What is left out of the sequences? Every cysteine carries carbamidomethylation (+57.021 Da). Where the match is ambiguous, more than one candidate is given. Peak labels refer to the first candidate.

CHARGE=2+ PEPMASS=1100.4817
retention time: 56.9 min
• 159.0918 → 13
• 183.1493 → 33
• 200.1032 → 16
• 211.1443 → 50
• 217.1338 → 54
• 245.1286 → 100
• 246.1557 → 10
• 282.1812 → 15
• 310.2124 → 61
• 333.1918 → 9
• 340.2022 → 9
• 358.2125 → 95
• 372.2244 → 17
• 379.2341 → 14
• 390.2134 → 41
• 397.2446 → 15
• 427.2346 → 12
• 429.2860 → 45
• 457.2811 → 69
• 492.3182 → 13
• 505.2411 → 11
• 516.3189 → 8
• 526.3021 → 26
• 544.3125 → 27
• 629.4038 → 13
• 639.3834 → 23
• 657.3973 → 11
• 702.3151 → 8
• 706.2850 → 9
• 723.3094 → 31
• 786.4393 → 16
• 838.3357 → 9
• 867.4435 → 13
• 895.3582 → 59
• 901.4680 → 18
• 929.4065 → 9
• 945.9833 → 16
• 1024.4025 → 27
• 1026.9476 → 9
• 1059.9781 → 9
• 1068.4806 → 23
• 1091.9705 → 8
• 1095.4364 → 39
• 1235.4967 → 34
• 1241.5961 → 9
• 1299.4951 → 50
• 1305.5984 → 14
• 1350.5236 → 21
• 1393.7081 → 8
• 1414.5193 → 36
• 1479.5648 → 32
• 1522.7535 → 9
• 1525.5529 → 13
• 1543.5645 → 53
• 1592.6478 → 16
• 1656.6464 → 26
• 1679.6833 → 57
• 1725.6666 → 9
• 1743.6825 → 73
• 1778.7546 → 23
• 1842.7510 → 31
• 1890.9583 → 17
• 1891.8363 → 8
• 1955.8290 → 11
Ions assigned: y2 at 333.19, y3 at 390.21, y4 at 505.24, y5 at 723.31, y6 at 838.34, y7 at 895.36, y8 at 1024.40, y9 at 1095.44, y11 at 1299.50, y12 at 1414.52, y13 at 1543.56, y14 at 1656.65, y15 at 1743.68, y16 at 1842.75, y17 at 1955.83, y18(2+) at 1026.95, b2 at 245.13, b3 at 358.21, b4 at 457.28, b5 at 544.31, b6 at 657.40, b7 at 786.44, b8 at 901.47, b12 at 1305.60, y5-NH3 at 706.29, y11-CH4SO at 1235.50, y12-CH4SO at 1350.52, y13-CH4SO at 1479.56, y13-H2O at 1525.55, y14-CH4SO at 1592.65, y15-CH4SO at 1679.68, y15-H2O at 1725.67, y16-CH4SO at 1778.75, y17-CH4SO at 1891.84, b3-H2O at 340.20, b5-H2O at 526.30, b6-H2O at 639.38, a2 at 217.13, a4 at 429.29, a5 at 516.32, a6 at 629.40, precursor-CH4SO(2+) at 1068.48, precursor-NH3(2+) at 1091.97, internal PI-CO at 183.15, internal PI at 211.14, internal PIV at 310.21, internal PIVS at 397.24, Imm-W at 159.09
Possible peptides:
#1 FPIVSIEDGM(+15.99)AEGDW(+31.99)DGWK | very likely
Chemical formula: C98H138N22O34S | Theoretical neutral mass: 2198.9467 Da | Precursor mass error: +1.0 ppm | Protein: Enolase (eno, Q0KCE2) | Location: 281-299 | Organism: Cupriavidus necator

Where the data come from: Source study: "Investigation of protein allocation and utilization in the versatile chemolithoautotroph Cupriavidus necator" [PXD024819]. The biological material was derived from Cupriavidus necator H16. Sample conditions: strain: H16 (DSM 428); genome: GCA_000009285.2; material: whole cells; setting: chemostat steady state; medium: minimal medium, ammonium limitation (fructose carbon source); dilution rate: 0.25 per hour. For digestion, trypsin was used. Instrument: Q Exactive HF, HCD.